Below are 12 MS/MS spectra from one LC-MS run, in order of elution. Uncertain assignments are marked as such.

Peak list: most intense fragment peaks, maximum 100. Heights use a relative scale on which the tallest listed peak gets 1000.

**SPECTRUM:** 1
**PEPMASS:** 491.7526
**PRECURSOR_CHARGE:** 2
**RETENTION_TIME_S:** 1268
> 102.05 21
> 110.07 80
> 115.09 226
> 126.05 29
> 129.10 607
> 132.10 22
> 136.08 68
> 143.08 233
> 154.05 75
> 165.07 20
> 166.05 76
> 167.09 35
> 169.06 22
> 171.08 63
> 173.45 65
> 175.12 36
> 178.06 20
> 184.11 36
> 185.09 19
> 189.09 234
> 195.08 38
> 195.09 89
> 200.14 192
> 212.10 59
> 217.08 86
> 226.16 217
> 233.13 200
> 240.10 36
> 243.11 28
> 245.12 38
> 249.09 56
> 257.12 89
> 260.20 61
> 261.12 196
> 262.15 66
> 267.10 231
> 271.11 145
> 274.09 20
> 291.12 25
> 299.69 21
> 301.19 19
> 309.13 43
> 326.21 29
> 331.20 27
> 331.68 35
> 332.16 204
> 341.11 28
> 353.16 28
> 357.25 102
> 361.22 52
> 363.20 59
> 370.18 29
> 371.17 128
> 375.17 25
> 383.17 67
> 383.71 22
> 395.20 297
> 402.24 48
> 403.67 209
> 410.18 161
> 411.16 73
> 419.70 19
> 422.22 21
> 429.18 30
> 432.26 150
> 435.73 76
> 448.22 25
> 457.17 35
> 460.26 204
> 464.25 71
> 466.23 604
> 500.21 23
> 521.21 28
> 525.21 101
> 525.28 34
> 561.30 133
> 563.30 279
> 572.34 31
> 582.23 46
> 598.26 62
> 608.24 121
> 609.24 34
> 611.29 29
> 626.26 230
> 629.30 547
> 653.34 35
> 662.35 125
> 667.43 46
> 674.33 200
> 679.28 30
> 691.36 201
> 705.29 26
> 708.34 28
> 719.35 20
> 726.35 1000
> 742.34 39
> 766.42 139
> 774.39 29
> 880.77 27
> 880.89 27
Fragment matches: 132.10 is y1, 260.20 is y2, 357.25 is y3, 572.34 is y5, 766.42 is y7, 383.71 is y7++, 217.08 is b2, 411.16 is b4, 525.21 is b5, 626.26 is b6, 608.24 is b6-H2O, 609.24 is b6-NH3, 705.29 is b7-H2O, 353.16 is b7-H2O++, 189.09 is a2, 383.17 is a4, 598.26 is a6, 102.05 is immonium E, 110.07 is immonium H
Rank 1: SEGHNTPKL
ID confidence: 90%
Formula: C41H67N13O15

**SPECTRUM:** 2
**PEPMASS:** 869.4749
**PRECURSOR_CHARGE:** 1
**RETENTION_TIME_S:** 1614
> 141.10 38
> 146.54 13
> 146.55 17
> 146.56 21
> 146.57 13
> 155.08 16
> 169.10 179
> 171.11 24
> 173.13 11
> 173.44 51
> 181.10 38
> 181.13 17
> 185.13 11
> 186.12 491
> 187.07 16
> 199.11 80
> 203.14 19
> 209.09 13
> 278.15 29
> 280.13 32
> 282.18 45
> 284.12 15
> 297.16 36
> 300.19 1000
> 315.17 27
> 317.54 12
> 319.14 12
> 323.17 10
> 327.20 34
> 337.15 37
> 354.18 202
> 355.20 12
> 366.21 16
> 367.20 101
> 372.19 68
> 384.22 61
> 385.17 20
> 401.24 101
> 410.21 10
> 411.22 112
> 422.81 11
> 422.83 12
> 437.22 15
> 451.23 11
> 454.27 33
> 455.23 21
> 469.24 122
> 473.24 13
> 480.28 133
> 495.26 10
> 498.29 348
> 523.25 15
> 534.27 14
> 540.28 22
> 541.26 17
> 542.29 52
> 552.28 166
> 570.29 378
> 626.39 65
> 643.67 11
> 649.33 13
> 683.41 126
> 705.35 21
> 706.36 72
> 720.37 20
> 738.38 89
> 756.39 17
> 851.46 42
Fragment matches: 203.14 is y2, 300.19 is y3, 401.24 is y4, 498.29 is y5, 626.39 is y6, 683.41 is y7, 187.07 is b2, 372.19 is b4, 469.24 is b5, 570.29 is b6, 738.38 is b8, 185.13 is y2-H2O, 282.18 is y3-H2O, 480.28 is y5-H2O, 354.18 is b4-H2O, 451.23 is b5-H2O, 552.28 is b6-H2O, 649.33 is b7-H2O, 720.37 is b8-H2O, 542.29 is a6, 851.46 is precursor-H2O, 141.10 is int(PA-CO), 169.10 is int(PA), 171.11 is int(PT-CO), 181.10 is int(PT-H2O), 186.12 is int(GK), 199.11 is int(PT), 297.16 is int(EGK-H2O), 315.17 is int(EGK), 327.20 is int(KPT), 367.20 is int(PTPA), 384.22 is int(GKPT)
Rank 1: GEGKPTPAL
ID confidence: 99%
Formula: C38H64N10O13

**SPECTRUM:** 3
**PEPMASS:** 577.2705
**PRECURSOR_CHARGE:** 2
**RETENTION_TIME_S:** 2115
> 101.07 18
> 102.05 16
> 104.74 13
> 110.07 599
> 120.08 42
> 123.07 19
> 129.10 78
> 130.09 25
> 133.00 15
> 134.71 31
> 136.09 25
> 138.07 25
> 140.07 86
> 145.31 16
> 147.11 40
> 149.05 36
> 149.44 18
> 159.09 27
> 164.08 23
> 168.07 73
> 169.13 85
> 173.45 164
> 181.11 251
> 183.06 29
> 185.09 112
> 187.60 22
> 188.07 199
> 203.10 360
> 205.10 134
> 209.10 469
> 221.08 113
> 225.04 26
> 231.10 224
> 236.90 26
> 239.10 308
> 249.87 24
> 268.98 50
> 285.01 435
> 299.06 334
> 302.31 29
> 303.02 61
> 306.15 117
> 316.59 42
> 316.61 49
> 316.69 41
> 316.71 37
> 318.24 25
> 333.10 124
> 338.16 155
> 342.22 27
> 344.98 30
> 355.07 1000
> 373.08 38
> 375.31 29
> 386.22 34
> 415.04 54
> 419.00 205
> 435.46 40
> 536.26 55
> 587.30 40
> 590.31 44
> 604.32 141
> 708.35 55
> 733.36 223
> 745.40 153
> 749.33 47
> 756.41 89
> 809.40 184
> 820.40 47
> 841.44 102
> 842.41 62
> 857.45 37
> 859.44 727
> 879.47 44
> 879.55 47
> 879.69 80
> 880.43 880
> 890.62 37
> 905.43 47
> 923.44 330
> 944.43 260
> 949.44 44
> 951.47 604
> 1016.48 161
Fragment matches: 205.10 is y1, 306.15 is y2, 708.35 is y5, 809.40 is y6, 923.44 is y7, 231.10 is b2, 749.33 is b6, 949.44 is b8, 745.40 is y6-CH4SO, 859.44 is y7-CH4SO, 905.43 is y7-H2O, 203.10 is a2, 102.05 is immonium E, 159.09 is immonium W
Rank 1: TENTM(ox)RVTW
ID confidence: 90%
Formula: C48H76N14O17S

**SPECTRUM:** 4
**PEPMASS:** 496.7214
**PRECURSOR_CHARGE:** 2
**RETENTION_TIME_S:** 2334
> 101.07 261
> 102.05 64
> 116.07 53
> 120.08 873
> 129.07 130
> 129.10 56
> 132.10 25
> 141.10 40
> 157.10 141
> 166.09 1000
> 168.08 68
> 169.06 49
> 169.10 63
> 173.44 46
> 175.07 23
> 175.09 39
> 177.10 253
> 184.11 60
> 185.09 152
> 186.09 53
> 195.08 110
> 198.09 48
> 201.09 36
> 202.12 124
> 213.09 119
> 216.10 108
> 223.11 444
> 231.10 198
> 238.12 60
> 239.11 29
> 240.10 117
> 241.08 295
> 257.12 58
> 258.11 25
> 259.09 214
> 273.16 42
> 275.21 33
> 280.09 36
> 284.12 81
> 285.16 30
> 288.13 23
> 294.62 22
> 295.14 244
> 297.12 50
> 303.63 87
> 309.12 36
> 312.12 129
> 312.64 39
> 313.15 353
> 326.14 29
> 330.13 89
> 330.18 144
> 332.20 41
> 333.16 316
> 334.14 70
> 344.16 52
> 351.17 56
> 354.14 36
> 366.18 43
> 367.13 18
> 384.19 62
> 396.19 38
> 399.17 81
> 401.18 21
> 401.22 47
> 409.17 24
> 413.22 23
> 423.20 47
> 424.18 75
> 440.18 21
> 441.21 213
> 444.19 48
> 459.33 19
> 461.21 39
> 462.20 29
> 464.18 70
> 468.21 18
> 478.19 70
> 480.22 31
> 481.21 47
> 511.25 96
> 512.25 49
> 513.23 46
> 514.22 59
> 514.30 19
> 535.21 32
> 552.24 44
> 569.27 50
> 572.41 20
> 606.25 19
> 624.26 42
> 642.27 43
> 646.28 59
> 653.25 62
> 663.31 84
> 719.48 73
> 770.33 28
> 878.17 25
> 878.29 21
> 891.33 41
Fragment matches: 166.09 is y1, 223.11 is y2, 351.17 is y3, 663.31 is y6, 259.09 is b2, 330.13 is b3, 514.22 is b5, 642.27 is b6, 770.33 is b7, 333.16 is y3-H2O, 334.14 is y3-NH3, 461.21 is y4-H2O, 462.20 is y4-NH3, 646.28 is y6-NH3, 241.08 is b2-H2O, 312.12 is b3-H2O, 409.17 is b4-H2O, 624.26 is b6-H2O, 102.05 is a1, 231.10 is a2, 141.10 is int(AP-CO), 157.10 is int(PS-CO), 169.10 is int(AP), 185.09 is int(PS), 186.09 is int(QG), 198.09 is int(SQ-H2O), 201.09 is int(EA), 216.10 is int(SQ), 257.12 is int(QQ), 295.14 is int(PSQ-H2O), 313.15 is int(PSQ), 344.16 is int(SQQ), 384.19 is int(APSQ), 401.18 is int(SQQG), 441.21 is int(PSQQ), 120.08 is immonium F
Rank 1: EEAPSQQGF
ID confidence: 99%
Formula: C42H61N11O17

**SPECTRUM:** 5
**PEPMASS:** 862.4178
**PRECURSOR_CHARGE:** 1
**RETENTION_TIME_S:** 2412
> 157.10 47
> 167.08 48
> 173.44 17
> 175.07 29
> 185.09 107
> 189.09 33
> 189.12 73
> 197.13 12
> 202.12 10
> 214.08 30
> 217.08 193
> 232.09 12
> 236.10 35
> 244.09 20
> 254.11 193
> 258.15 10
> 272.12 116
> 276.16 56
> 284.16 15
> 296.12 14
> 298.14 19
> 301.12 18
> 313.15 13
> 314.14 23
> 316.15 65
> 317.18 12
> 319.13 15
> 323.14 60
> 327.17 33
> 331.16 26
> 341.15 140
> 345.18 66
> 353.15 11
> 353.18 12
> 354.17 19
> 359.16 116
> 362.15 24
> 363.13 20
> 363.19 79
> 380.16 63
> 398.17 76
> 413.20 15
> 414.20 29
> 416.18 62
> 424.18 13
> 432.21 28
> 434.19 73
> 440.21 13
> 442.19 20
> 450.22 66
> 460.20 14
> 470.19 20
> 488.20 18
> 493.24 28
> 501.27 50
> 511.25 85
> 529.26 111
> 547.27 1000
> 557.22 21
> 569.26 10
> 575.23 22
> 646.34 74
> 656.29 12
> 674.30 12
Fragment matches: 189.12 is y2, 276.16 is y3, 363.19 is y4, 450.22 is y5, 547.27 is y6, 646.34 is y7, 217.08 is b2, 316.15 is b3, 413.20 is b4, 674.30 is b7, 258.15 is y3-H2O, 345.18 is y4-H2O, 432.21 is y5-H2O, 529.26 is y6-H2O, 569.26 is b6-H2O, 656.29 is b7-H2O, 189.09 is a2, 157.10 is int(PS-CO), 167.08 is int(PS-H2O), 175.07 is int(SS), 185.09 is int(PS), 197.13 is int(VP), 214.08 is int(SSG-H2O), 232.09 is int(SSG), 254.11 is int(PSS-H2O), 272.12 is int(PSS), 284.16 is int(VPS), 319.13 is int(SSSG), 359.16 is int(PSSS), 416.18 is int(PSSSG)
Rank 1: SEVPSSSGI
ID confidence: 99%
Formula: C35H59N9O16

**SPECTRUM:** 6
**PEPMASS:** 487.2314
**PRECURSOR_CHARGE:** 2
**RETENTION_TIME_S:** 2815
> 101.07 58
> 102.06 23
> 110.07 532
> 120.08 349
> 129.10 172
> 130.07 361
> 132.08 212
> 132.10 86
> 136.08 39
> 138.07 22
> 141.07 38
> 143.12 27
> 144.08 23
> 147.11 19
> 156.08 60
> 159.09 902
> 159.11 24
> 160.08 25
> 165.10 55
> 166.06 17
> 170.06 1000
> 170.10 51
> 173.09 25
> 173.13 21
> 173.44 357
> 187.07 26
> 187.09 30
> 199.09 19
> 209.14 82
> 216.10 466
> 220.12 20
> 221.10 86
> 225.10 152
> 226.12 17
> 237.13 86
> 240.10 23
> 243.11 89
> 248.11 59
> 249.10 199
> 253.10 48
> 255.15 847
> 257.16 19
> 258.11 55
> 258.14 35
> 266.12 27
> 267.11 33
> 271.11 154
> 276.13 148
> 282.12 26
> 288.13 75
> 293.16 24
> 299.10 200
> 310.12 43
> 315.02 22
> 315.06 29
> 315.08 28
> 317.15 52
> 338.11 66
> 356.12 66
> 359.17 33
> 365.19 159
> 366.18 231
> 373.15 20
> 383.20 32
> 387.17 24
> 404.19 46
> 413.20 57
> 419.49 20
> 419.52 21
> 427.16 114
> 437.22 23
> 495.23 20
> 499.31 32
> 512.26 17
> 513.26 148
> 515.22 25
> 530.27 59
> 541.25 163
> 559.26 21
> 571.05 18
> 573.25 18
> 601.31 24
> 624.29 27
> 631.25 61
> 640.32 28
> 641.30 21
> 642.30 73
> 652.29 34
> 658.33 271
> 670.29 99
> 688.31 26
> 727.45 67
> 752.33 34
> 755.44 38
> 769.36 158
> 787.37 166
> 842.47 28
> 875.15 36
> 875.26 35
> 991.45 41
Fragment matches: 255.15 is y2, 383.20 is y3, 530.27 is y4, 601.31 is y5, 658.33 is y6, 787.37 is y7, 373.15 is b3, 237.13 is y2-H2O, 365.19 is y3-H2O, 366.18 is y3-NH3, 512.26 is y4-H2O, 641.30 is y6-NH3, 769.36 is y7-H2O, 573.25 is b5-H2O, 288.13 is a2, 240.10 is int(EGA-H2O), 258.11 is int(EGA), 276.13 is int(GAF), 404.19 is int(GAFQ), 413.20 is int(FQH), 101.07 is immonium Q, 102.06 is immonium E, 110.07 is immonium H, 120.08 is immonium F, 159.09 is immonium W
Rank 1: WEGAFQHV
ID confidence: 99%
Formula: C46H60N12O12

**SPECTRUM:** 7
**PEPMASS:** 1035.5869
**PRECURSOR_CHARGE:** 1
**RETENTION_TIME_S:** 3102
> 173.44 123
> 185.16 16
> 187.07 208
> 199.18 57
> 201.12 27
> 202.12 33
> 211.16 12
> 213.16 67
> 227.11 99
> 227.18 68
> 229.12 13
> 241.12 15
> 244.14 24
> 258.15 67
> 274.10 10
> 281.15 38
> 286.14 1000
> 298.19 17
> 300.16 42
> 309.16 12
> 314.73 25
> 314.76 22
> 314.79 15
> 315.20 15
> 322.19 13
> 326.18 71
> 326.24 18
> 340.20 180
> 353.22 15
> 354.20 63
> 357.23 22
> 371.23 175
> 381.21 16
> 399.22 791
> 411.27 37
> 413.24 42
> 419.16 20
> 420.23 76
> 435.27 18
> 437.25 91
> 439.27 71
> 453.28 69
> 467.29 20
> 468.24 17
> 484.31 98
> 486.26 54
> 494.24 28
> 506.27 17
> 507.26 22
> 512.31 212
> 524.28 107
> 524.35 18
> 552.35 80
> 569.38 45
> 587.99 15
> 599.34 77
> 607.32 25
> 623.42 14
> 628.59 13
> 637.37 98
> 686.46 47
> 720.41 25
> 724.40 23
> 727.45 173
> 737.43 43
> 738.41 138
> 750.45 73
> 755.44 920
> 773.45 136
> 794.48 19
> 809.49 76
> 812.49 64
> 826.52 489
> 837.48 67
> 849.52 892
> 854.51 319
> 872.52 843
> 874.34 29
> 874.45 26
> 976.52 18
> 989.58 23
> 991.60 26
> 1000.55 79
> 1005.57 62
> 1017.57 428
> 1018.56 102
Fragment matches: 281.15 is y2, 437.25 is y3, 524.28 is y4, 637.37 is y5, 750.45 is y6, 849.52 is y7, 187.07 is b2, 286.14 is b3, 399.22 is b4, 512.31 is b5, 599.34 is b6, 755.44 is b7, 854.51 is b8, 506.27 is y4-H2O, 507.26 is y4-NH3, 381.21 is b4-H2O, 737.43 is b7-H2O, 738.41 is b7-NH3, 837.48 is b8-NH3, 258.15 is a3, 371.23 is a4, 484.31 is a5, 727.45 is a7, 826.52 is a8, 1017.57 is precursor-H2O, 1018.56 is precursor-NH3, 185.16 is int(VL-CO), 199.18 is int(LI-CO), 201.12 is int(IS), 213.16 is int(VL), 227.18 is int(LI), 229.12 is int(EV), 244.14 is int(SR), 326.24 is int(VLI), 357.23 is int(ISR)
Rank 1: GEVLISRVY
ID confidence: 99%
Formula: C47H78N12O14

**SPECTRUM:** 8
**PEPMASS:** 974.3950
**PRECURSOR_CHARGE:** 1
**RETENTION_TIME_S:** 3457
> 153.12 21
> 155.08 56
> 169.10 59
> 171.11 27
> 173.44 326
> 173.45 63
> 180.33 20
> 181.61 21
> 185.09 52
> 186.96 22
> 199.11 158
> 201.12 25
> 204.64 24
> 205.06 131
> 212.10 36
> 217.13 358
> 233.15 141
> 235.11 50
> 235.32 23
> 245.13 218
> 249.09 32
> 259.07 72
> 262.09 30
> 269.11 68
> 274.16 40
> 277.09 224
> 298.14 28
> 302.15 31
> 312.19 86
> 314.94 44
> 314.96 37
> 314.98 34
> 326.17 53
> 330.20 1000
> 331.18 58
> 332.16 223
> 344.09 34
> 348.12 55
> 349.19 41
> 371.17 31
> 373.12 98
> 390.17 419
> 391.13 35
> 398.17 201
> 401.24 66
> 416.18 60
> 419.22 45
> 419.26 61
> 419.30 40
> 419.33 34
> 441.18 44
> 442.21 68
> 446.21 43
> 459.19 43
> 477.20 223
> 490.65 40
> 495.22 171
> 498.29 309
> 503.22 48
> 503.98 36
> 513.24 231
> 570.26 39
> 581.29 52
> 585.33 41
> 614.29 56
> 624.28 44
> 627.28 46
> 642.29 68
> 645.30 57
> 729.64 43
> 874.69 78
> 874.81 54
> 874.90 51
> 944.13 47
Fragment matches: 269.11 is y2, 416.18 is y3, 513.24 is y4, 570.26 is y5, 627.28 is y6, 348.12 is b3, 495.22 is y4-H2O, 398.17 is b5-CH4SO, 642.29 is b7-CH4SO
Rank 1: AEM(ox)GGPFSY
ID confidence: 90%
Formula: C43H59N9O15S
Apparently also in the isolation window: M(ox)ELSPAPTI (1+), giving 233.15 is y2, 277.09 is b2, 330.20 is y3, 390.17 is b3, 401.24 is y4, 477.20 is b4, 498.29 is y5, 585.33 is y6, 645.30 is b6

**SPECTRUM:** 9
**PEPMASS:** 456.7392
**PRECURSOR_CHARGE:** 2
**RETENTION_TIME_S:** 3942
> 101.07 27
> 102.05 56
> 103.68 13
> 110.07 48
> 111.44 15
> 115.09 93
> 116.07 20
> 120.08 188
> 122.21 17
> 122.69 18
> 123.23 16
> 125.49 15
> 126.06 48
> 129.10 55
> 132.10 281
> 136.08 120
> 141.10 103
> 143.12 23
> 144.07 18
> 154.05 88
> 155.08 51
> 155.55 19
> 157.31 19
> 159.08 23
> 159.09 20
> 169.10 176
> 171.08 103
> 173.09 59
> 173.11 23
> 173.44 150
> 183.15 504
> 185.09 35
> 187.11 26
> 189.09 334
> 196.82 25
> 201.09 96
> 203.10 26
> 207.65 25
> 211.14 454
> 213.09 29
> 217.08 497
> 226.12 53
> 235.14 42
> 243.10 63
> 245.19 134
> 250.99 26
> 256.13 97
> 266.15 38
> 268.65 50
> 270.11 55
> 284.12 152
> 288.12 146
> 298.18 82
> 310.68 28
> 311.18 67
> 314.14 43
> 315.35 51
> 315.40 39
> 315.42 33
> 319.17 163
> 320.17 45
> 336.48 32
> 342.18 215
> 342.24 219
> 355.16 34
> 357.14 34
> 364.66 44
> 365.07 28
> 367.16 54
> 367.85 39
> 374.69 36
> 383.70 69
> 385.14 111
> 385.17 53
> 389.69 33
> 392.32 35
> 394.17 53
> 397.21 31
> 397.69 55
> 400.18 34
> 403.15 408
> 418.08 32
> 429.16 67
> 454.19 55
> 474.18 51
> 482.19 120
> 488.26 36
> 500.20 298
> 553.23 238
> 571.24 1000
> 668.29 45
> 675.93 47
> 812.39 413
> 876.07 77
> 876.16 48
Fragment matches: 132.10 is y1, 245.19 is y2, 342.24 is y3, 217.08 is b2, 288.12 is b3, 403.15 is b4, 500.20 is b5, 571.24 is b6, 668.29 is b7, 270.11 is b3-H2O, 385.14 is b4-H2O, 482.19 is b5-H2O, 553.23 is b6-H2O, 189.09 is a2, 141.10 is int(PA-CO), 169.10 is int(PA), 173.09 is int(EA-CO), 183.15 is int(PL-CO), 185.09 is int(DP-CO), 201.09 is int(EA), 211.14 is int(PL), 213.09 is int(DP), 266.15 is int(PAP), 284.12 is int(ADP), 355.16 is int(ADPA), 102.05 is immonium E
Rank 1: SEADPAPLL
ID confidence: 99%
Formula: C40H65N9O15

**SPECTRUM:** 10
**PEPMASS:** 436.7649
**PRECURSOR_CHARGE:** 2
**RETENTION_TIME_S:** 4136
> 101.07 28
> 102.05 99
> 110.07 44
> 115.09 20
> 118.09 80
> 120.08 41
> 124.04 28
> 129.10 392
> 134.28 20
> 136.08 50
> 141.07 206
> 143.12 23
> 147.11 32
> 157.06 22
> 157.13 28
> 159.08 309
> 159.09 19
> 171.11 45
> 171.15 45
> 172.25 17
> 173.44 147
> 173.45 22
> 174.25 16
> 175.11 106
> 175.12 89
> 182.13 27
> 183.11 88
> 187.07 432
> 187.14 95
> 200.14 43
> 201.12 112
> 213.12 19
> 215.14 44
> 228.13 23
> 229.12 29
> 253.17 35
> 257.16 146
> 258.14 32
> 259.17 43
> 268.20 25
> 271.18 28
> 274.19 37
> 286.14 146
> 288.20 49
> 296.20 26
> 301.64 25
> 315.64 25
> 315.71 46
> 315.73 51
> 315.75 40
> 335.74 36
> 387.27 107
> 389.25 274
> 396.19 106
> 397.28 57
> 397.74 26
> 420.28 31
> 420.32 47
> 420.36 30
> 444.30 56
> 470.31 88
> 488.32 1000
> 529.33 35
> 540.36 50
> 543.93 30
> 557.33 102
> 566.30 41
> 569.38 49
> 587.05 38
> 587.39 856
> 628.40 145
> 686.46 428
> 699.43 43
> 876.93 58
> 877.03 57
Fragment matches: 118.09 is y1, 274.19 is y2, 387.27 is y3, 488.32 is y4, 587.39 is y5, 686.46 is y6, 187.07 is b2, 286.14 is b3, 257.16 is y2-NH3, 470.31 is y4-H2O, 569.38 is y5-H2O, 159.08 is a2, 258.14 is a3, 183.11 is int(VT-H2O), 187.14 is int(TL-CO), 201.12 is int(VT), 215.14 is int(TL), 229.12 is int(EV), 102.05 is immonium E
Rank 1: GEVVTLRV
ID confidence: 50%
Competing matches: GEVVTIRV [50%]
Leucine and isoleucine cannot be told apart here.

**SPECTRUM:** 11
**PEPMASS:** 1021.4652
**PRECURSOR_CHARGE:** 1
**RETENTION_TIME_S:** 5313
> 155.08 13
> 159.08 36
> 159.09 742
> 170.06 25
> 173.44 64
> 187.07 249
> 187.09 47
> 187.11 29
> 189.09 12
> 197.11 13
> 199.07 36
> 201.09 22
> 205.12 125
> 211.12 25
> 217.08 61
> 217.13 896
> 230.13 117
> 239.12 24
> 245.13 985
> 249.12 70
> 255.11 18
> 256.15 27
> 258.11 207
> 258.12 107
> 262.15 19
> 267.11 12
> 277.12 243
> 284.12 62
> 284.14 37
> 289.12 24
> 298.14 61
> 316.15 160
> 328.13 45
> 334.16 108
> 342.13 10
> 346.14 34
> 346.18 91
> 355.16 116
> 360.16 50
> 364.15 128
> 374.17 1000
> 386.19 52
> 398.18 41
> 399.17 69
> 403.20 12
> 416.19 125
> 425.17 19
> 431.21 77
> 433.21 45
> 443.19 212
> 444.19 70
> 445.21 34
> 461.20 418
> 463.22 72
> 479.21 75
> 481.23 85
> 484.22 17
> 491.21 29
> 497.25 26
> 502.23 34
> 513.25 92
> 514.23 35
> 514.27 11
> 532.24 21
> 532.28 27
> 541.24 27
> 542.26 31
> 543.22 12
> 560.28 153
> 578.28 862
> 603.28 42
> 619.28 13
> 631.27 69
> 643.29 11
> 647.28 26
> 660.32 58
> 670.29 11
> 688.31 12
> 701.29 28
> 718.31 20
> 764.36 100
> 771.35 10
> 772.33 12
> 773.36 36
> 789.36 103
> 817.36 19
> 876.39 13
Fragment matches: 205.12 is y2, 334.16 is y3, 481.23 is y4, 578.28 is y5, 764.36 is y6, 187.07 is b2, 258.11 is b3, 444.19 is b4, 541.24 is b5, 688.31 is b6, 817.36 is b7, 187.11 is y2-H2O, 316.15 is y3-H2O, 463.22 is y4-H2O, 560.28 is y5-H2O, 159.08 is a2, 416.19 is a4, 513.25 is a5, 660.32 is a6, 789.36 is a7, 346.14 is int(FES-H2O), 364.15 is int(FES), 374.17 is int(PFE), 431.21 is int(WPF), 461.20 is int(PFES), 484.22 is int(EAWP), 159.09 is immonium W
Rank 1: GEAWPFESV
ID confidence: 99%
Formula: C48H64N10O15

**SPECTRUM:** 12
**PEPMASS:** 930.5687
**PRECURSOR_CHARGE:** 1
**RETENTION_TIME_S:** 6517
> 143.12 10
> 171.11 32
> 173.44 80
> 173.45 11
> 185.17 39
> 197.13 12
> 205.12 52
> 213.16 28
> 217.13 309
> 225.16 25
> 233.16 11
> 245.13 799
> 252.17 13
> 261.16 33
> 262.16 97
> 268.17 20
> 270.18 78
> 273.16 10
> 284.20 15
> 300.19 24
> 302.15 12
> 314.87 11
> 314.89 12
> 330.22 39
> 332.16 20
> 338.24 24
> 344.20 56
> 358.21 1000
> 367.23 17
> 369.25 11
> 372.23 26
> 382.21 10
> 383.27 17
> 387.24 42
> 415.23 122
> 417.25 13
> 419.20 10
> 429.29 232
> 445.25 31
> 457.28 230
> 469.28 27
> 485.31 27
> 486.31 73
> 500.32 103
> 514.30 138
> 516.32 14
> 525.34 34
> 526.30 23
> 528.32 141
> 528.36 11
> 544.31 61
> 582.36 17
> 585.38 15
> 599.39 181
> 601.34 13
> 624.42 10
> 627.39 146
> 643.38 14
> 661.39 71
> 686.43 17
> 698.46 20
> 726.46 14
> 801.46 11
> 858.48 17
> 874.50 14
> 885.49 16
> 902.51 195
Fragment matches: 205.12 is y2, 661.39 is y6, 171.11 is b2, 270.18 is b3, 367.23 is b4, 514.30 is b5, 627.39 is b6, 726.46 is b7, 643.38 is y6-H2O, 143.12 is a2, 486.31 is a5, 599.39 is a6, 698.46 is a7
Rank 1: GLVPFLVSV
ID confidence: 90%
Formula: C46H75N9O11

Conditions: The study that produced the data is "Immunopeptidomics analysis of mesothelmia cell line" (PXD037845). The sample derives from Homo sapiens. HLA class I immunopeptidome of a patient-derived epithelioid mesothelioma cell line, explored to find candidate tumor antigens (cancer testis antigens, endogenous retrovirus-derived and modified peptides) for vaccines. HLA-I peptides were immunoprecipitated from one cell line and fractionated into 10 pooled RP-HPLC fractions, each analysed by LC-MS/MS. The samples were not digested with a protease. Data were collected on Orbitrap Fusion.